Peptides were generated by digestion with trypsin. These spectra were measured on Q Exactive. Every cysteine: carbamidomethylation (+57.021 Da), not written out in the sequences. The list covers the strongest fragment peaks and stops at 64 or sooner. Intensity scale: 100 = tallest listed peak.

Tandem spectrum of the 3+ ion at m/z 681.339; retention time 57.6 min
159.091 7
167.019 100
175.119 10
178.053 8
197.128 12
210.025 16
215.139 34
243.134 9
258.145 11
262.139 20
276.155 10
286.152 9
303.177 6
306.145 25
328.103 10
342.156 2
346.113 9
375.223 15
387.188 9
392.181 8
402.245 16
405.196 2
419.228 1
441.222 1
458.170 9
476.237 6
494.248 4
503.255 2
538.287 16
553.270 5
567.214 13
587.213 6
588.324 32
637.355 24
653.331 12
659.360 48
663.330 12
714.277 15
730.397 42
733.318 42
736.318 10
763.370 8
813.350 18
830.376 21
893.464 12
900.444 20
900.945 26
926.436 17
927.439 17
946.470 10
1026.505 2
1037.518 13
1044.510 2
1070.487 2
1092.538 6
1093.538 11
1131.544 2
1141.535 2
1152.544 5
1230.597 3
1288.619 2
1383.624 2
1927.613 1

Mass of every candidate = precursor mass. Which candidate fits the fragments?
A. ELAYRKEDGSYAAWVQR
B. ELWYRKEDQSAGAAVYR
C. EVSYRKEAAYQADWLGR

ELAYRKEDGSYAAWVQR, option A. Matched b and y fragment ions: 12 for A, 5 for B and 2 for C.

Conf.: 0.99
Fragment annotation: {"y5": 659.360, "y6": 730.397, "a2": 215.139, "y4": 588.324, "y15^2 iso1": 900.945, "internal-YAA": 306.145, "y15^2": 900.444, "y3": 402.245, "y9": 1037.518, "y7": 893.464, "y1": 175.119, "y2-NH3": 286.152, "b2": 243.134, "immonium W": 159.091, "y2": 303.177, "y10": 1152.544, "b8-H2O^2": 494.248, "b10-H2O": 1131.544, "b9-H2O": 1044.510, "b8^2": 503.255}